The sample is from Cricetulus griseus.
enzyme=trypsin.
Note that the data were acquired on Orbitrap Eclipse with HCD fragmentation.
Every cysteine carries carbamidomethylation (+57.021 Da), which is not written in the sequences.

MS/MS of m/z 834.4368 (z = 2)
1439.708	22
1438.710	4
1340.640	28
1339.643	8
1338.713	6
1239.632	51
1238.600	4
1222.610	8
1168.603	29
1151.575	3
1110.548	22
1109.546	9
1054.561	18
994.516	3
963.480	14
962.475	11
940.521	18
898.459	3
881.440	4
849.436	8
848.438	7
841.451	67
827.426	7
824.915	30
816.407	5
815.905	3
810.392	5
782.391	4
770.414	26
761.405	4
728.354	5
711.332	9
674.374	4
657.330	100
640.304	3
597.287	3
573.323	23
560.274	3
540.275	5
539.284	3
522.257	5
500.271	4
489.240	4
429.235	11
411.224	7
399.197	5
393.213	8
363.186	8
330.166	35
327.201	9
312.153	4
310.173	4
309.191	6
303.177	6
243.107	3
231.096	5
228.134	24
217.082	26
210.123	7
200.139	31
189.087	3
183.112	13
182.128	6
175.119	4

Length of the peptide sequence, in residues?
Its length is 16 residues.

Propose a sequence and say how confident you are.
SELVANNVALPAGEQR
Chance of being right: 99%

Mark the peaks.
y1	175.119
a2	189.087
b2	217.082
y2	303.177
b3-H2O	312.153
b3	330.166
internal VANN	399.197
b4-H2O	411.224
b4	429.235
y4	489.240
b5	500.271
y5	560.274
b6-NH3	597.287
y6-NH3	640.304
y6	657.330
b7-NH3	711.332
b7	728.354
y7	770.414
b8-NH3	810.392
b8	827.426
y8	841.451
b9-NH3	881.440
b9	898.459
y9	940.521
b10-NH3	994.516
y10	1054.561
y11-NH3	1151.575
y11	1168.603
y12-NH3	1222.610
y12	1239.632
y13	1338.713
Probably co-isolated: QVVTEFNSSTPLSEK [z=2] - b2 228.134, b3 327.201, y3 363.186, y5 573.323, y6 674.374, y7 761.405, y8 848.438, y9 962.475, y10 1109.546, y12 1339.643, y13 1438.710